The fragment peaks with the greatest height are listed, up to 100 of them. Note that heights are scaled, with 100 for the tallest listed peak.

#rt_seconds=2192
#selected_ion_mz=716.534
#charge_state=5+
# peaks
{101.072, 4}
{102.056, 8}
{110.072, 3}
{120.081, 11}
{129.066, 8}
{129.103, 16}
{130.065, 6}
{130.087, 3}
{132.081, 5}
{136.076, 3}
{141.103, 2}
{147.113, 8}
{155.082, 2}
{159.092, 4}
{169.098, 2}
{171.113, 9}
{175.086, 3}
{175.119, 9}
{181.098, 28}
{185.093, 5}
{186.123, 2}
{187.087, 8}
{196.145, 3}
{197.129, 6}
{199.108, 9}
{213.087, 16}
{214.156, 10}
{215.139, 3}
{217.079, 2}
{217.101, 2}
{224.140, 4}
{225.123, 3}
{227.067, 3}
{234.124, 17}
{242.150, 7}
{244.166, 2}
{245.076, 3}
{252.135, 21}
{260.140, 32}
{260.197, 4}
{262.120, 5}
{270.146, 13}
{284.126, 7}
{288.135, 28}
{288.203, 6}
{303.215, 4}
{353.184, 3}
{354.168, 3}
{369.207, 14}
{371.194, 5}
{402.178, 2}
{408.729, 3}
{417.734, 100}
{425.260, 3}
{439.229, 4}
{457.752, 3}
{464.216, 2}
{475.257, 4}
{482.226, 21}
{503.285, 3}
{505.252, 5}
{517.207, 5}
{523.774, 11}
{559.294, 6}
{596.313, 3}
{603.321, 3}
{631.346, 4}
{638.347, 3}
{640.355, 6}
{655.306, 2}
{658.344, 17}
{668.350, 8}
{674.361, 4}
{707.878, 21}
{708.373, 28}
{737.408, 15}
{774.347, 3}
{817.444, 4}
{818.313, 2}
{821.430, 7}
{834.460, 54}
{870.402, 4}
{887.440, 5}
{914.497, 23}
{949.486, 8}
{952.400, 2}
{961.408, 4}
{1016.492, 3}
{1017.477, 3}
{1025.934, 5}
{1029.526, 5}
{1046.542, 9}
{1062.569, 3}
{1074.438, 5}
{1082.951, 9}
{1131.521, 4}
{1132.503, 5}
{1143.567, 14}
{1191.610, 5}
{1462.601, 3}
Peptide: NFSRPDGLEDSEDSKEDENVPTAPDPPSQHLR, probability 0.99
PTMs: none
Calculated mass: 3577.6193 Da
Intensity explained: 61%
Bond coverage: 19 of 31
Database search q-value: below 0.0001
Source protein: Tax1-binding protein 1 (TAX1BP1, Q86VP1)
Protein positions: 681-712
Order taken from the database: N1-F2, S3-R4, P5-L8, S11-D13, S14-D17, P21-T22, S28-Q29
Identified fragments: 175.12 = y1, 288.20 = y2, 425.26 = y3, 640.36 = y5, 737.41 = y6, 369.21 = y6^2, 834.46 = y7, 417.73 = y7^2, 949.49 = y8, 1046.54 = y9, 523.77 = y9^2, 559.29 = y10^2, 658.34 = y12^2, 439.23 = y12^3, 707.88 = y13^2, 262.12 = b2, 505.25 = b4, 887.44 = b8, 1016.49 = b9, 1131.52 = b10, 1462.60 = b13, 961.41 = b17^2, 1025.93 = b18^2, 1082.95 = b19^2, 408.73 = y7-H2O^2, 952.40 = b17-H2O^2, 1074.44 = b19-NH3^2, 234.12 = a2, 141.10 = internal AP-CO, 169.10 = internal AP, 171.11 = internal GL, 181.10 = internal PT-H2O, 185.09 = internal PS, 197.13 = internal VP, 199.11 = internal PT, 213.09 = internal PD, 227.07 = internal ED-H2O, 245.08 = internal ED, 252.14 = internal PTA-H2O, 270.15 = internal PTA, 284.13 = internal APD, 482.23 = internal PTAPD, 101.07 = immonium Q, 102.06 = immonium E, 110.07 = immonium H, 120.08 = immonium F

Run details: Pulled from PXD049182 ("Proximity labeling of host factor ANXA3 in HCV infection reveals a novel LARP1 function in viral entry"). SILAC-labeled Huh7.5 cells, biotin labeling, streptavidin pull-down of mixed light/heavy lysates, SDS-PAGE and in-gel trypsin digestion; nanoAcquity C18 60 min gradient, Q Exactive DDA top15 HCD. The sample: organism: Homo sapiens; hepatitis C virus; strain: Huh7.5; material: cell lysate streptavidin pull-down; extract: biotinylated proteins, streptavidin enrichment, in-gel trypsin digest. Digestion: trypsin. Instrument: Q Exactive, HCD.